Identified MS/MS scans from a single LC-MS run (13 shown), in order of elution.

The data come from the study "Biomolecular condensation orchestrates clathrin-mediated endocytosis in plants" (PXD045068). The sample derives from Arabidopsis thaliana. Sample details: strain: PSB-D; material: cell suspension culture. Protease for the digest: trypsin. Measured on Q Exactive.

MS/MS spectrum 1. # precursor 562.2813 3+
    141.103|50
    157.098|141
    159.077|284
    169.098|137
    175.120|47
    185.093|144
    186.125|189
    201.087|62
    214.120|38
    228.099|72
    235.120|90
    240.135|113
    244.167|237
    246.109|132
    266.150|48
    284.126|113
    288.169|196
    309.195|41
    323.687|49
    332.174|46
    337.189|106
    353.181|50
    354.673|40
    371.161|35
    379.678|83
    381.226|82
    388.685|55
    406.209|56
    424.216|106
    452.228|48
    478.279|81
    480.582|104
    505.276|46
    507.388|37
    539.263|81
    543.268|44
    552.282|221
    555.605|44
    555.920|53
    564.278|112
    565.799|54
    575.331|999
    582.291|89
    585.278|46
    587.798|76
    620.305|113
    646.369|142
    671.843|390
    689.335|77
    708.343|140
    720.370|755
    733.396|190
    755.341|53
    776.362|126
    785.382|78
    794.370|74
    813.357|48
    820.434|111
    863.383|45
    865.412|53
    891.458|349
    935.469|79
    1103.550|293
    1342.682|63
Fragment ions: 244.167: y2 +PK; 381.226: y3 +H; 478.279: y4 +P; 575.331: y5 +P; 288.169: y5 2+; 646.369: y6 +A; 323.687: y6 2+; 733.396: y7 +S; 820.434: y8 +S; 935.469: y9 +D; 1103.550: y11 +PA; 552.282: y11 2+; 587.798: y12 2+ +A; 1342.682: y14 +PA; 671.843: y14 2+; 720.370: y15 2+ +P; 480.582: y15 3+; 159.077: b2 +SA; 246.109: b3 +S; 582.291: b7; 865.412: b10 +PAD; 228.099: b3-H2O; 564.278: b7-H2O; 141.103: internal-PA-CO; 157.098: internal-SP-CO; 169.098: internal-PA; 185.093: internal-SP; 235.120: internal-PH; 240.135: internal-PAA; 266.150: internal-PPA; 284.126: internal-PAD; 332.174: internal-PPH; 337.189: internal-PPAA; 353.181: internal-ASPP; 505.276: internal-PPAAPA
Best candidate: SASPPAAPADSSAPPHPK (99%)
Molecular formula: C73H113N21O25; Error: +0.3 ppm; Bond coverage: 13 of 17

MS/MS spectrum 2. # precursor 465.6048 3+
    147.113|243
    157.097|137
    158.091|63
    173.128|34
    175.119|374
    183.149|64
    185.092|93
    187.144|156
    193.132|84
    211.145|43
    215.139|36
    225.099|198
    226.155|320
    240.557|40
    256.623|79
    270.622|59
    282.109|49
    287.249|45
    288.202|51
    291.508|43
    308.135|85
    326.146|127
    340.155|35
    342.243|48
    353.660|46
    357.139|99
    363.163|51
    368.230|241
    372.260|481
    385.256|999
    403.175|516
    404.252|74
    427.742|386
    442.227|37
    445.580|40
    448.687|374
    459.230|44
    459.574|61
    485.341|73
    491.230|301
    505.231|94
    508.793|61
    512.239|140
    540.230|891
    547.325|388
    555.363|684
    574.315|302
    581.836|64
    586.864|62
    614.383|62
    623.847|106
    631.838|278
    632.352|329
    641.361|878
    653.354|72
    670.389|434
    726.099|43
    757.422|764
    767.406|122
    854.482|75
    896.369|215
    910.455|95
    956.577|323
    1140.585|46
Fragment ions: 147.113: y1 +K; 372.260: y3 +PK; 485.341: y4 +L; 614.383: y5 +E; 956.577: y8 +TLQ; 547.325: y9 2+ +H; 641.361: y11 2+ +TS; 215.139: b2 +IT; 653.354: b6; 910.455: b8 +QE; 581.836: y10-H2O 2+; 632.352: y11-H2O 2+; 187.144: a2; 308.135: internal-TSH-H2O; 326.146: internal-TSH
Best candidate: ITSHTLQELPKK (99%)
Molecular formula: C62H107N17O19; Error: -0.2 ppm; Bond coverage: 9 of 11

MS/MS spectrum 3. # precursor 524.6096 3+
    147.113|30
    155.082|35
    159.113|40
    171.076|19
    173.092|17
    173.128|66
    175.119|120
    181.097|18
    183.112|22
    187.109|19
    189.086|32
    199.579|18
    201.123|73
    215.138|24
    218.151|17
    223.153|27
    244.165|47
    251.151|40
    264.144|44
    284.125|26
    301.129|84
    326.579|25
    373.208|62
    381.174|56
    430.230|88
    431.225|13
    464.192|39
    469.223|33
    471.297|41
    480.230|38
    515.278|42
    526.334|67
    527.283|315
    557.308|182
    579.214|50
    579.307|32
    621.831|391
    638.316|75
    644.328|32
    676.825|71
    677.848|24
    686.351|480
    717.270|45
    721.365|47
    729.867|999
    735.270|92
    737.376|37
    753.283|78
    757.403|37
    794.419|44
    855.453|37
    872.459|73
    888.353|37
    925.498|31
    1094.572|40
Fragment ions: 175.119: y1 +R; 757.403: y7; 557.308: y10 2+ +SIR; 621.831: y11 2+ +E; 686.351: y12 2+ +E; 729.867: y13 2+ +S; 201.123: b2 +LS; 183.112: b2-H2O; 173.128: a2
Best candidate: LSEESIRPVNSNAR (90%)
Molecular formula: C64H110N22O24; Error: +0.4 ppm; Bond coverage: 6 of 13
Likely co-fragmented peptide: YHYDSSYQPGPEK, charge 3, m/z 524.23; its peaks: 147.113: y1; 301.129: b2; 373.208: y3; 430.230: y4; 464.192: b3; 527.283: y5; 753.283: b6

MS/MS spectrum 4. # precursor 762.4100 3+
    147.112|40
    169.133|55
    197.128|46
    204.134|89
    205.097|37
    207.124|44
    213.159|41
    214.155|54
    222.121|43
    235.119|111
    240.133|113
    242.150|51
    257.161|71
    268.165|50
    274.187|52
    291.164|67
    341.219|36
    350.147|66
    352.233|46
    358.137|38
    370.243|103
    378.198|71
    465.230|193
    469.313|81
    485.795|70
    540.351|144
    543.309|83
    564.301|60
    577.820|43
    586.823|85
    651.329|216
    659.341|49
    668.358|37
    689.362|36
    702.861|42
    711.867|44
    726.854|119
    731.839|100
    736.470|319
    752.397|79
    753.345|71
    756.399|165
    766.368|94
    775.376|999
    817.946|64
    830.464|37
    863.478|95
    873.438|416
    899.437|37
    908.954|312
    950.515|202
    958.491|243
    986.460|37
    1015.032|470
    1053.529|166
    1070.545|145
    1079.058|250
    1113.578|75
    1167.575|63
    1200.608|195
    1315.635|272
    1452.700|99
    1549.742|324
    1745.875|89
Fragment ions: 147.112: y1 +K; 204.134: y2 +G; 291.164: y3 +S; 378.198: y4 +S; 465.230: y5 +S; 564.301: y6 +V; 651.329: y7 +S; 863.478: y9 +VL; 950.515: y10 +S; 1113.578: y11 +Y; 1200.608: y12 +S; 1315.635: y13 +D; 1452.700: y14 +H; 726.854: y14 2+; 1549.742: y15 +P; 775.376: y15 2+; 1745.875: y17 +PV; 873.438: y17 2+; 908.954: y18 2+ +A; 958.491: y19 2+ +V; 1015.032: y20 2+ +I; 1079.058: y21 2+ +Q; 257.161: b2 +KQ; 370.243: b3 +I; 469.313: b4 +V; 540.351: b5 +A; 736.470: b7 +PV; 485.795: b9 2+ +PH; 543.309: b10 2+ +D; 586.823: b11 2+ +S; 668.358: b12 2+ +Y; 711.867: b13 2+ +S; 817.946: b15 2+ +VL; 766.368: y15-H2O 2+; 1070.545: y21-NH3 2+; 240.133: b2-NH3; 352.233: b3-H2O; 577.820: b11-H2O 2+; 702.861: b13-H2O 2+; 752.397: b14-H2O 2+; 756.399: precursor-H2O 3+; 169.133: internal-PV-CO; 197.128: internal-PV; 207.124: internal-PH-CO; 213.159: internal-IV; 214.155: internal-QI-CO; 235.119: internal-PH; 242.150: internal-QI; 268.165: internal-VAP; 341.219: internal-QIV; 350.147: internal-PHD
Best candidate: KQIVAPVPHDSYSVLSVSSSGK (99%)
Molecular formula: C101H165N27O33; Error: +0.8 ppm; Bond coverage: 19 of 21

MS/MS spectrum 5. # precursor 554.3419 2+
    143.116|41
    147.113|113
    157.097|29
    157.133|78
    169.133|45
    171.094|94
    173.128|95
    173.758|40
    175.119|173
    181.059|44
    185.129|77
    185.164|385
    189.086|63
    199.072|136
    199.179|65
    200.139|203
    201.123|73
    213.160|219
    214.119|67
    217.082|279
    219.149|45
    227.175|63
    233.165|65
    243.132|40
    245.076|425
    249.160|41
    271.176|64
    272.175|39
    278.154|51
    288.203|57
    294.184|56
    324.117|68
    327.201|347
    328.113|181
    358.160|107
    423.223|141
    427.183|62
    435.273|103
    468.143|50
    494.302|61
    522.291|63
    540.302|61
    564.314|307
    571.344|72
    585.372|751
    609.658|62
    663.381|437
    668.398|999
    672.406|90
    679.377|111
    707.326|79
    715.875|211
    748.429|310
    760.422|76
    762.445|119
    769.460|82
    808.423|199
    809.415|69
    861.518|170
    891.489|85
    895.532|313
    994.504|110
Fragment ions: 147.113: y1 +K; 571.344: y5; 668.398: y6 +P; 895.532: y8 +NL; 213.160: b2 +LV; 327.201: b3 +N; 185.164: a2; 294.184: internal-PPV; 423.223: internal-PPVE; 522.291: internal-PPVEV
Best candidate: LVNLPPVEVK (95%)
Molecular formula: C52H90N12O14; Error: -0.6 ppm; Bond coverage: 5 of 9

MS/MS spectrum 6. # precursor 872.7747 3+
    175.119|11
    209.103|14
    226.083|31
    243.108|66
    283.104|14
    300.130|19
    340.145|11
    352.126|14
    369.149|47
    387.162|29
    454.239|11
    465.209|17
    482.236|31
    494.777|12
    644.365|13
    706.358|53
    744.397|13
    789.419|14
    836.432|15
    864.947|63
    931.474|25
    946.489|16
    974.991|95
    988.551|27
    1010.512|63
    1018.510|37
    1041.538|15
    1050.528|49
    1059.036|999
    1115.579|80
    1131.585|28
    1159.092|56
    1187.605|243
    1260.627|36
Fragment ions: 175.119: y1 +R; 1041.538: y11; 836.432: y17 2+; 864.947: y18 2+ +G; 946.489: y19 2+ +Y; 974.991: y20 2+ +G; 1010.512: y21 2+ +A; 1059.036: y22 2+ +P; 1115.579: y23 2+ +L; 1159.092: y24 2+ +S; 1187.605: y25 2+ +G; 243.108: b2 +NQ; 300.130: b3 +G; 387.162: b4 +S; 1050.528: y22-NH3 2+; 226.083: b2-NH3; 283.104: b3-NH3; 369.149: b4-H2O; 482.236: b5-H2O
Best candidate: NQGSLPAGYGGNVGFRPGQGGNSGVLR (90%)
Molecular formula: C111H174N38O36; Error: +2.7 ppm; Bond coverage: 11 of 26

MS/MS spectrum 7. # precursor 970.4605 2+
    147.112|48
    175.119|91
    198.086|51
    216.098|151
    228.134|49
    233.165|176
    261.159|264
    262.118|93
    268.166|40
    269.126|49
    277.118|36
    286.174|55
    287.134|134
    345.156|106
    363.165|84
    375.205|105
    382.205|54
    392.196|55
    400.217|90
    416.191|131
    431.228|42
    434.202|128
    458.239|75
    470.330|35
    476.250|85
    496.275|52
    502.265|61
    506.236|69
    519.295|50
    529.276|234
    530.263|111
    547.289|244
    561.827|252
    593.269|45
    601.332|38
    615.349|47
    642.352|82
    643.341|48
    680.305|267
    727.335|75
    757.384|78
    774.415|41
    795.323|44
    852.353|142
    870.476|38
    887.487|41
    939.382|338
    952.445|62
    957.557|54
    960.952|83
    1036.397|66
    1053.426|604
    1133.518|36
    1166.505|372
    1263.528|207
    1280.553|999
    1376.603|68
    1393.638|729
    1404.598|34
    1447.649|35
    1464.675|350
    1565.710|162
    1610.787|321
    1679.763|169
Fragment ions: 147.112: y1 +K; 392.196: y3 +MN; 506.236: y4 +N; 593.269: y5 +S; 680.305: y6 +S; 795.323: y7 +D; 852.353: y8 +G; 939.382: y9 +S; 1053.426: y10 +N; 1166.505: y11 +L; 1280.553: y12 +N; 1393.638: y13 +I; 1464.675: y14 +A; 1565.710: y15 +T; 261.159: b2 +IF; 375.205: b3 +N; 476.250: b4 +T; 547.289: b5 +A; 774.415: b7 +IN; 887.487: b8 +L; 1679.763: b16; 1036.397: y10-NH3; 1263.528: y12-NH3; 1376.603: y13-NH3; 1447.649: y14-NH3; 458.239: b4-H2O; 529.276: b5-H2O; 530.263: b5-NH3; 642.352: b6-H2O; 643.341: b6-NH3; 757.384: b7-NH3; 870.476: b8-NH3; 233.165: a2; 519.295: a5; 198.086: internal-NT-H2O; 216.098: internal-NT; 228.134: internal-IN; 262.118: internal-FN; 268.166: internal-TAI-H2O; 269.126: internal-NTA-H2O; 286.174: internal-TAI; 287.134: internal-NTA; 345.156: internal-FNT-H2O; 363.165: internal-FNT; 400.217: internal-NTAI; 434.202: internal-FNTA
Best candidate: IFNTAINLNSGDSSNMNK (99%)
Molecular formula: C80H130N24O30S; Error: -2.1 ppm; Bond coverage: 16 of 17

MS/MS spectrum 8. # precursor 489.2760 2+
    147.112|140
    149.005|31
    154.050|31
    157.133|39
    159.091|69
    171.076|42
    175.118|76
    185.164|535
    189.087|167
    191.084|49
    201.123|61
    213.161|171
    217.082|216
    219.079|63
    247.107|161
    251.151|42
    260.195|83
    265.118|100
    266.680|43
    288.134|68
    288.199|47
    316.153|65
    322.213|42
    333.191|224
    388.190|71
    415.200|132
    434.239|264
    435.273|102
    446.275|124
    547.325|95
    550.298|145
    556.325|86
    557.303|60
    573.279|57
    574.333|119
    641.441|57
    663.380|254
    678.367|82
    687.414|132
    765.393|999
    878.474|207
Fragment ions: 147.112: y1 +K; 333.191: y2 +W; 434.239: y3 +T; 547.325: y4 +I; 678.367: y5 +M; 765.393: y6 +S; 878.474: y7 +L; 213.161: b2 +VL; 185.164: a2; 191.084: internal-SM-CO; 201.123: internal-LS; 219.079: internal-SM; 288.134: internal-TW; 159.091: imm. W
Best candidate: VLSMITWK (99%)
Molecular formula: C46H76N10O11S; Error: -4.2 ppm; Bond coverage: 7 of 7

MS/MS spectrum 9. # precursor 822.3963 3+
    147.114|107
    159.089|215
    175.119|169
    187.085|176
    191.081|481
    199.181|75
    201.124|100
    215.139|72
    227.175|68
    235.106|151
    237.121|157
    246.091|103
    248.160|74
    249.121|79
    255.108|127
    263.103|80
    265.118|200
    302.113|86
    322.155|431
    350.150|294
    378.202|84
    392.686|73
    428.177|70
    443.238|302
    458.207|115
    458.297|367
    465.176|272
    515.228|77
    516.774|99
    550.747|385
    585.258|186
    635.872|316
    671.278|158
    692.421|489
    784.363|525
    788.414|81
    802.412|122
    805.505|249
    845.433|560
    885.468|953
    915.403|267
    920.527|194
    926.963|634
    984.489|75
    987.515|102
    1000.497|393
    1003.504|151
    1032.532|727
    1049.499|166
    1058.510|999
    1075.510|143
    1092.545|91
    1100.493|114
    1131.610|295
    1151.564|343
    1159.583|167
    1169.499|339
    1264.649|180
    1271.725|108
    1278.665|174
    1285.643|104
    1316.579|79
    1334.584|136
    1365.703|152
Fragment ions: 147.114: y1 +K; 248.160: y2 +T; 458.297: y4 +PL; 788.414: y7 +DNT; 885.468: y8 +P; 443.238: y8 2+; 1032.532: y9 +F; 516.774: y9 2+; 1131.610: y10 +V; 1278.665: y11 +F; 1365.703: y12 +S; 671.278: b6; 784.363: b7 +L; 392.686: b7 2+; 915.403: b8 +M; 458.207: b8 2+; 515.228: b9 2+ +N; 1100.493: b10 +A; 550.747: b10 2+; 1334.584: b12 +SF; 1169.499: b11-H2O; 585.258: b11-H2O 2+; 1316.579: b12-H2O; 428.177: internal-PDNT
Best candidate: HVSDTMLMNASFVFPDNTPLTK (99%)
Molecular formula: C109H169N27O34S2; Error: -3.9 ppm; Bond coverage: 13 of 21
Likely co-fragmented peptide: YWDFYSSESLEHDLPGHLLR, charge 3, m/z 822.06; its peaks: 175.119: y1; 350.150: b2; 465.176: b3; 692.421: y6; 805.505: y7; 920.527: y8

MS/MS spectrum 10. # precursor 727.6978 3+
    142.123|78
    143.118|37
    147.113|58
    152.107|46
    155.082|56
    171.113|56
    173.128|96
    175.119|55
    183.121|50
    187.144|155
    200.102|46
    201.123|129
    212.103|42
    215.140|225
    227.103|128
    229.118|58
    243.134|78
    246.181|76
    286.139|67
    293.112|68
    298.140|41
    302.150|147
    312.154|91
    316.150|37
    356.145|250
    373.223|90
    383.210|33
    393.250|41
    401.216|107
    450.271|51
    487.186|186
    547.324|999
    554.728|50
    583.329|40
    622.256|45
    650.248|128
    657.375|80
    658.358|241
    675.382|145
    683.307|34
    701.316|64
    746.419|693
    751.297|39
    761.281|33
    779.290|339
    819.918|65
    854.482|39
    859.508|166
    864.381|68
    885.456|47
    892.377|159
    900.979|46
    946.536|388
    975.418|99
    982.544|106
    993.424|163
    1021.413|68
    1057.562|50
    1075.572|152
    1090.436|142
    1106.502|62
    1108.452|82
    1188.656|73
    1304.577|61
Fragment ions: 147.113: y1 +K; 246.181: y2 +V; 393.250: y3 +F; 450.271: y4 +G; 547.324: y5 +P; 675.382: y6 +Q; 746.419: y7 +A; 859.508: y8 +L; 946.536: y9 +S; 1075.572: y10 +E; 1188.656: y11 +L; 215.140: b2 +LT; 701.316: b6; 864.381: b7 +Y; 993.424: b8 +E; 1106.502: b9 +L; 658.358: y6-NH3; 1057.562: y10-H2O; 683.307: b6-H2O; 975.418: b8-H2O; 1304.577: b11-H2O; 187.144: a2; 155.082: internal-PG; 173.128: internal-SL-CO; 200.102: internal-AQ; 201.123: internal-SL; 227.103: internal-PE; 243.134: internal-EL; 293.112: internal-YE; 302.150: internal-PGF; 356.145: internal-PEE; 401.216: internal-PGFV; 487.186: internal-PEEM; 650.248: internal-PEEMY; 779.290: internal-PEEMYE
Best candidate: LTPEEMYELESLAQPGFVK (99%)
Molecular formula: C99H153N21O32S; Error: +0.2 ppm; Bond coverage: 14 of 18

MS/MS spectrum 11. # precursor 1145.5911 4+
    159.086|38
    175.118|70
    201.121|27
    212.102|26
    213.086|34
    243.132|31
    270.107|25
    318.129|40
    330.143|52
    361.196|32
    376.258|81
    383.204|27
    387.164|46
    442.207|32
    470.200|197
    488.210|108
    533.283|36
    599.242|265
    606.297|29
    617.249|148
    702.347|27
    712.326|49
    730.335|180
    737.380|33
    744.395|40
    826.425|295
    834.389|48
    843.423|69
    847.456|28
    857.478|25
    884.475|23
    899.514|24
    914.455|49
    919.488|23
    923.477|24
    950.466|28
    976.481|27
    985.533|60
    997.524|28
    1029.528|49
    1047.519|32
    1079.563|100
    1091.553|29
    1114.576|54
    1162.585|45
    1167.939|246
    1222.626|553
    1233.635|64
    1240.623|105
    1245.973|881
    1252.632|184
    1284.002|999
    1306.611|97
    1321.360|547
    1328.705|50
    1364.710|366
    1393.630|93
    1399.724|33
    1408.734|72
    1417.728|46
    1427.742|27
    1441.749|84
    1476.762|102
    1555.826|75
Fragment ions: 175.118: y1 +R; 744.395: y6; 857.478: y7 +I; 985.533: y8 +Q; 1114.576: y9 +E; 1328.705: y11 +TL; 1555.826: y13 +NL; 1252.632: y21 2+; 1476.762: y25 2+; 1222.626: y31 3+; 1284.002: y33 3+ +LA; 1364.710: y35 3+ +EI; 330.143: b3 +[-17.0265]-QFA; 387.164: b4 +G; 488.210: b5 +T; 617.249: b6 +E; 730.335: b7 +I; 843.423: b8 +L; 914.455: b9 +A; 1399.724: y24-NH3 2+; 470.200: b5-H2O; 599.242: b6-H2O; 712.326: b7-H2O; 1029.528: b19-H2O 2+; 243.132: internal-EI
Best candidate: [-17.0265]-QFAGTEILAYVSQVHHVVLPEELVDHENLTLEQIENNIVR (90%)
Molecular formula: C205H320N54O65; Error: -0.9 ppm; Bond coverage: 16 of 39
Likely co-fragmented peptide: TTDIPWVALIGQSVSIASAQSGGSENSLETAWR, charge 3, m/z 1144.57; its peaks: 318.129: b3; 361.196: y2; 533.283: y4; 976.481: y8; 997.524: b9; 1393.630: y13

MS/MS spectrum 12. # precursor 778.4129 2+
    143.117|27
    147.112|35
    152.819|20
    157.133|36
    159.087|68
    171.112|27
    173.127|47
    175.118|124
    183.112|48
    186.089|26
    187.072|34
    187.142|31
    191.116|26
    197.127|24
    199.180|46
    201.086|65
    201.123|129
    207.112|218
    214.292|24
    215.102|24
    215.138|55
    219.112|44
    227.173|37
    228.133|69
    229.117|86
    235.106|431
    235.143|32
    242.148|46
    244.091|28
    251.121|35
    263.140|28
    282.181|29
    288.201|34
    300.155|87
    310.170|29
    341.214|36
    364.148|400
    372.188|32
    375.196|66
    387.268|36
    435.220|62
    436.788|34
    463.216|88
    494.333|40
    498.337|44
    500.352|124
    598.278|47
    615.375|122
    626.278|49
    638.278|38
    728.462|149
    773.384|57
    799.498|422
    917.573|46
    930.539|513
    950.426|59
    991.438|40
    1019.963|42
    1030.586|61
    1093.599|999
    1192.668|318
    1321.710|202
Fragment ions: 175.118: y1 +R; 288.201: y2 +L; 387.268: y3 +V; 500.352: y4 +I; 615.375: y5 +D; 728.462: y6 +L; 799.498: y7 +A; 930.539: y8 +M; 1093.599: y9 +Y; 1192.668: y10 +V; 1321.710: y11 +E; 235.106: b2 +YA; 364.148: b3 +E; 463.216: b4 +V; 626.278: b5 +Y; 207.112: a2; 435.220: a4; 201.086: internal-AE; 201.123: internal-EV-CO; 229.117: internal-EV; 235.143: internal-VY-CO; 263.140: internal-VY; 300.155: internal-AEV
Best candidate: YAEVYMALDIVLR (99%)
Molecular formula: C72H114N16O20S; Error: -0.2 ppm; Bond coverage: 11 of 12

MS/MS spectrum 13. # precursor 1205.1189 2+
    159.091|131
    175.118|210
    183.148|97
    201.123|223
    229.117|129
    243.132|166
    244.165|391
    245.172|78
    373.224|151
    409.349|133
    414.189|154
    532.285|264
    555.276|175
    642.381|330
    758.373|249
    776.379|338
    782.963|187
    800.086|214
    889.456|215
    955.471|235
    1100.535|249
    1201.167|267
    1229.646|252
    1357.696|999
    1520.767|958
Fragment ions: 244.165: y2 +PK; 642.381: y6; 1229.646: y11; 1357.696: y13 +GA; 1520.767: y14 +Y; 229.117: b2 +DL; 776.379: b7; 889.456: b8 +L; 758.373: b7-H2O; 201.123: a2; 243.132: internal-LE
Best candidate: DLETGFLLYGAMLDDIGIDLPK (90%)
Molecular formula: C110H173N23O35S; Error: +2.0 ppm; Bond coverage: 7 of 21